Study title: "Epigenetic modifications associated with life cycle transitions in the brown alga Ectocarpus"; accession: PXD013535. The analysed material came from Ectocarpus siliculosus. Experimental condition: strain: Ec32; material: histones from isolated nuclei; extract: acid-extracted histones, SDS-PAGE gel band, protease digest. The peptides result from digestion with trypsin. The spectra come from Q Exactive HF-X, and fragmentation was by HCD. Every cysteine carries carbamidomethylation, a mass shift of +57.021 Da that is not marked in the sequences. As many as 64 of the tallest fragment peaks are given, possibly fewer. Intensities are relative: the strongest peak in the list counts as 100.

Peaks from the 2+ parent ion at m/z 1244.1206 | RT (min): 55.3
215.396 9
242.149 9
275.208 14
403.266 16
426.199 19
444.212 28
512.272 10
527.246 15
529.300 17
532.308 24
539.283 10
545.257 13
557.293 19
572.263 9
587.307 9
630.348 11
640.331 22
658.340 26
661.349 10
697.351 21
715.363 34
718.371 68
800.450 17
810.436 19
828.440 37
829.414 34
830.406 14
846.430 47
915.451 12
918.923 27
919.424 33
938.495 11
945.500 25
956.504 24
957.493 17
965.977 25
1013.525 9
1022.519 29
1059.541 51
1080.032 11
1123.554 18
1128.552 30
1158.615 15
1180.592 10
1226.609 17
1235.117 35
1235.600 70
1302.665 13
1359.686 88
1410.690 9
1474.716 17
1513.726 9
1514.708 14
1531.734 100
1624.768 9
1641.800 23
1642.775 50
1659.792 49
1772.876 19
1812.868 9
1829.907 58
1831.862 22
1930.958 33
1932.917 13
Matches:
* AGISDLTGLQGDGGSVNVQGEEQKK (confident)
PTMs: none
Precursor error: +0.7 ppm
Intensity explained: 85%
Protein match: fructose-bisphosphatase (FBP, D8LLS2)
Position in protein: 104-128
Observed mass: 2486.227 Da
Order not shown by the fragments: A1-I3, G14-S15
Fragment assignments:
215.396 9 ?
242.149 9 b3
275.208 14 y2
403.266 16 y3
426.199 19 b5-H2O
444.212 28 b5
512.272 10 ?
527.246 15 ?
529.300 17 a6
532.308 24 y4
539.283 10 b6-H2O
545.257 13 ?
557.293 19 b6
572.263 9 ?
587.307 9 ?
630.348 11 a7
640.331 22 b7-H2O
658.340 26 b7
661.349 10 y5
697.351 21 b8-H2O
715.363 34 b8
718.371 68 y6
800.450 17 a9
810.436 19 b9-H2O
828.440 37 b9
829.414 34 ?
830.406 14 y16++
846.430 47 y7
915.451 12 y18++
918.923 27 ?
919.424 33 ?
938.495 11 b10-H2O
945.500 25 y8
956.504 24 b10
957.493 17 ?
965.977 25 y19++
1013.525 9 b11
1022.519 29 y20++
1059.541 51 y9
1080.032 11 y21++
1123.554 18 y22++
1128.552 30 b12
1158.615 15 y10
1180.592 10 ?
1226.609 17 ?
1235.117 35 precursor-H2O++
1235.600 70 precursor-NH3++
1302.665 13 y12
1359.686 88 y13
1410.690 9 b16-H2O
1474.716 17 y14
1513.726 9 y15-H2O
1514.708 14 y15-NH3
1531.734 100 y15
1624.768 9 b18-NH3
1641.800 23 b18
1642.775 50 y16-NH3
1659.792 49 y16
1772.876 19 y17
1812.868 9 y18-NH3
1829.907 58 y18
1831.862 22 ?
1930.958 33 y19
1932.917 13 ?